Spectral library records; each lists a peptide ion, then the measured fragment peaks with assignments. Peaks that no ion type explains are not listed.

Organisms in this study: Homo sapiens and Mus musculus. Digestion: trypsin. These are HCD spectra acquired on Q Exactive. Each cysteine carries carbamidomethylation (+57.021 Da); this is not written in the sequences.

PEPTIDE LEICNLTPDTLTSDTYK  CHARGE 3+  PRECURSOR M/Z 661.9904
[102.055]=176 [immonium E] [129.102]=219 [y1-H2O] [130.086]=141 [y1-NH3] [136.076]=1000 [immonium Y] [147.076]=308 [y2-NH3++]
[147.113]=303 [y1] [215.139]=347 [a2] [243.133]=342 [b2] [314.135]=168 [internal-TPD] [388.164]=140 [internal-ICN]
[570.774]=121 [y10++] [613.277]=149 [y5] [630.293]=161 [b5] [714.330]=372 [y6] [827.408]=126 [y7]
[928.457]=117 [y8] [1140.544]=231 [y10]
P(correct): 0.99